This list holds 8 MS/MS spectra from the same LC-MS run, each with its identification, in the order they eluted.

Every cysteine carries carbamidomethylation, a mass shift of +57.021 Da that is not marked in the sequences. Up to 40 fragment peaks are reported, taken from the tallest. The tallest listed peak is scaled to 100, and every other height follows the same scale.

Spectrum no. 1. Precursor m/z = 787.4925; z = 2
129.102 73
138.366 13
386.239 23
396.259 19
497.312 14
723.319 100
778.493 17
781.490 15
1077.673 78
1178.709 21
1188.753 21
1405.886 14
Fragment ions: y1-H2O (129.102), y4 (386.239), b4 (396.259), b5 (497.312), precursor-H2O++ (778.493), y8 (781.490), y11 (1077.673), y12 (1178.709), b12 (1188.753), y14 (1405.886)
Sequences that fit:
1. APVKTPAKPVAKPAAK, 0.90
Cleavages seen: 5 of 15
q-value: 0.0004
Protein's organism: Nasonia vitripennis
Neutral mass: 1572.970 Da
Order taken from the database: A1-P2, V3-K4, P6-K8, P9-K12, P13-K16

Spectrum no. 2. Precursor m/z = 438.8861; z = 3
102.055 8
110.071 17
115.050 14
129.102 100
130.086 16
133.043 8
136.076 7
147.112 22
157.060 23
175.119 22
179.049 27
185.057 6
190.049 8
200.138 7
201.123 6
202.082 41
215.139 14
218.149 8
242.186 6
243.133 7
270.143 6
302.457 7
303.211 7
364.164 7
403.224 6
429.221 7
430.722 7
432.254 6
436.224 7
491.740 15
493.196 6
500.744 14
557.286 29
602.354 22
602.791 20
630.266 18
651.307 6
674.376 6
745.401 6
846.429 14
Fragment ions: E immonium (102.055), H immonium (110.071), C(cam) immonium (133.043), y1 (179.049), b2-NH3 (185.057), b2 (202.082), y3 (364.164), y7++ (436.224), y8-H2O++ (491.740), y8++ (500.744), b5 (557.286), y5 (630.266)
Sequences that fit:
1. SNIELKHEGKC, 0.99
Cleavages seen: 7 of 10
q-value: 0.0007
Protein's organism: Nasonia vitripennis
Neutral mass: 1313.636 Da
Order taken from the database: S1-N2, H7-E8, G9-K10

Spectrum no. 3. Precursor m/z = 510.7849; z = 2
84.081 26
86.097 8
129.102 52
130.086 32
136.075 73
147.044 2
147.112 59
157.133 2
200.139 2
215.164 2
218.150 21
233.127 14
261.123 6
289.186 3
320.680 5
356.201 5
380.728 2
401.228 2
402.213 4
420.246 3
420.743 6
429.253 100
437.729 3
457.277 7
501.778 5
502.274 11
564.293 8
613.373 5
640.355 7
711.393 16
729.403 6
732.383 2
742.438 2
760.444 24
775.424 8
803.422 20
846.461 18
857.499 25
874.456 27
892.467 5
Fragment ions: K-NH3 immonium (84.081), y1-H2O (129.102), y1-NH3 (130.086), Y immonium (136.075), y1 (147.112), y2-H2O (200.139), y2 (218.150), a2 (233.127), b2 (261.123), y3 (289.186), y7++ (380.728), PFR internal (401.228), b7++ (402.213), y8-NH3++ (420.743), y8++ (429.253), b8++ (437.729), y5 (457.277), precursor-H2O++ (501.778), precursor-NH3++ (502.274), b4 (564.293), y6 (613.373), PFRPAA internal (640.355), b6 (732.383), y7 (760.444), a7 (775.424), b7 (803.422), a8 (846.461), y8 (857.499), b8 (874.456)
Sequences that fit:
1. YPFRPAAAK, 0.99
Cleavages seen: 7 of 8
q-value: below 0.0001
Protein's organism: Nasonia vitripennis
Neutral mass: 1019.555 Da
Order taken from the database: P5-A6

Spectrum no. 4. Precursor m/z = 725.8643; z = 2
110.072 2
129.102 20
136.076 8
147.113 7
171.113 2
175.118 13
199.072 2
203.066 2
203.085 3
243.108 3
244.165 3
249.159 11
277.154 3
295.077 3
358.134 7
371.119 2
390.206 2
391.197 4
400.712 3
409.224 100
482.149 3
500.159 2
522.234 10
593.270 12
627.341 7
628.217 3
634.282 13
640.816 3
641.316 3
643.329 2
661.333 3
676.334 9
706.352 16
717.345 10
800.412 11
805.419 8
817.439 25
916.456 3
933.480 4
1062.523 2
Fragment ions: Y immonium (136.076), y1 (175.118), NQ internal (243.108), a2 (249.159), b2 (277.154), NQD internal (358.134), b3 (391.197), y6-NH3++ (400.712), y6++ (409.224), b5 (634.282), PQFNR internal (643.329), precursor-NH3++ (717.345), y6-NH3 (800.412), y6 (817.439)
Sequences that fit:
1. YLNQDPQFNRR, 0.85
Cleavages seen: 4 of 10
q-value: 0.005
Neutral mass: 1449.714 Da
Order taken from the database: Y1-L2, Q4-D5, P6-R10
Further peaks fit a co-eluting peptide: EGDSEQVLATCNK (2+), giving y1 (147.113), y4 (522.234), y5 (593.270), y6 (706.352), y7 (805.419), y8 (933.480), y9 (1062.523)

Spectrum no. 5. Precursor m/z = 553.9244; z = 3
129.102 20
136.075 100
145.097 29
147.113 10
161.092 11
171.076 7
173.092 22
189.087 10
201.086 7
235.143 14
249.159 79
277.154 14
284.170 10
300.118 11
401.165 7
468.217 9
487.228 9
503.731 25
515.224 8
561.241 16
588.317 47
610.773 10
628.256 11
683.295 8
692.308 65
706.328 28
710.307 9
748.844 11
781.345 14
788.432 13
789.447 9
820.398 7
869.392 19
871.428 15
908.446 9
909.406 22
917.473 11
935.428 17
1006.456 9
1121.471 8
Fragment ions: y1-H2O (129.102), Y immonium (136.075), y1 (147.113), a2 (249.159), b2 (277.154), y8++ (503.731), YVDH internal (515.224), y9++ (561.241), y10++ (610.773), y11-H2O++ (683.295), y11++ (692.308), y6 (706.328), y12++ (748.844), y7 (869.392), y8 (1006.456), y9 (1121.471)
Sequences that fit:
1. YIYVDHYGACRDK, 0.99
Cleavages seen: 8 of 12
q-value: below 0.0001
Neutral mass: 1658.751 Da
Order taken from the database: G8-D12

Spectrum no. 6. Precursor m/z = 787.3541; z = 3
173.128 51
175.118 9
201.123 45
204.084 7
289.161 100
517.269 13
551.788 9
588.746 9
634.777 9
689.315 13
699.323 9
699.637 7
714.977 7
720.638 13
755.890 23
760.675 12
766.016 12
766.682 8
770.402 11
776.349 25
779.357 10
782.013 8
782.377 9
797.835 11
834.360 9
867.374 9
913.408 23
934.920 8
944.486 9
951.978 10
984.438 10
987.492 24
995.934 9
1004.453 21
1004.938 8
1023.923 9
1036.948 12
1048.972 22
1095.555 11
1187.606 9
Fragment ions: a2 (173.128), y1 (175.118), b2 (201.123), y2 (289.161), y4 (517.269), y11++ (634.777), y6 (689.315), precursor-CH4SO+++ (766.016), y7 (776.349), y13++ (797.835), y8 (913.408), y9 (984.438), y17++ (1023.923)
Sequences that fit:
1. SLLNNSHYYHM[Oxidation]AHSGDLDNR, 0.99
Cleavages seen: 11 of 19
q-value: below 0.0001
Protein's organism: Nasonia vitripennis
Neutral mass: 2359.040 Da
Order taken from the database: S1-L2, N4-H7, H10-M11, G15-D16, L17-D18

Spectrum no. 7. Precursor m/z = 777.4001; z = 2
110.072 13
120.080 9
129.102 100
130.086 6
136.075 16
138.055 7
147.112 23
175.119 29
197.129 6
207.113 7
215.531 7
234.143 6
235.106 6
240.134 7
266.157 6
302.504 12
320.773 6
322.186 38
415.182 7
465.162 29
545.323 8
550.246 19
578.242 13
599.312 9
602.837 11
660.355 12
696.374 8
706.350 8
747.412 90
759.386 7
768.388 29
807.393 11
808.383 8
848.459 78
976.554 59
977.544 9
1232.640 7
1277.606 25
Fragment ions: F immonium (120.080), Y immonium (136.075), y1 (175.119), a2 (207.113), b2 (235.106), y2 (322.186), ADDL internal (415.182), b4 (465.162), y9++ (545.323), a5 (550.246), b5 (578.242), y10++ (602.837), y11++ (660.355), b6 (706.350), y6 (747.412), precursor-H2O++ (768.388), b7 (807.393), y7 (848.459), y8 (976.554)
Sequences that fit:
1. YADDLKTPAKEFR, 0.99
Cleavages seen: 8 of 12
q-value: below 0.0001
Protein's organism: Nasonia vitripennis
Neutral mass: 1552.786 Da
Order taken from the database: Y1-A2, P8-E11

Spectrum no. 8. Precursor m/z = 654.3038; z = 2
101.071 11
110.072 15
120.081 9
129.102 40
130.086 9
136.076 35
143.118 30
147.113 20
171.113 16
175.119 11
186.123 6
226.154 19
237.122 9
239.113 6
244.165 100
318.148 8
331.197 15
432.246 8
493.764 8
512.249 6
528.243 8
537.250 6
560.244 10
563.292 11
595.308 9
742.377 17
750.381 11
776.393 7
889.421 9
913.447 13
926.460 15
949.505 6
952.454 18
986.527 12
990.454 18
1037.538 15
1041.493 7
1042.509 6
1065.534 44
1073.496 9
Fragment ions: F immonium (120.081), y1-H2O (129.102), y1-NH3 (130.086), Y immonium (136.076), a2 (143.118), y1 (147.113), b2 (171.113), y2-H2O (226.154), y2 (244.165), b3 (318.148), y3 (331.197), y4 (432.246), y9-H2O++ (560.244), y5 (595.308), y6 (742.377), y8-CH4SO (926.460), y8 (990.454), y9-CH4SO (1073.496)
Sequences that fit:
1. GLM[Oxidation]TM[Oxidation]FYTSPK, 0.99
Cleavages seen: 8 of 10
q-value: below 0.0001
Protein's organism: Nasonia vitripennis
Neutral mass: 1306.593 Da
Order taken from the database: G1-L2, T4-M5

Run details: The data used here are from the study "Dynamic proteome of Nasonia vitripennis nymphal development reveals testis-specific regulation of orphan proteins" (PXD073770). The sample material stems from Nasonia vitripennis. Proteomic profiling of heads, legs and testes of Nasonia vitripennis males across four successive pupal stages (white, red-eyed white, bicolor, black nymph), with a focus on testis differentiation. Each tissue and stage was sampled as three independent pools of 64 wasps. Proteins were proteolysed with trypsin. The instrument used was Q Exactive HF.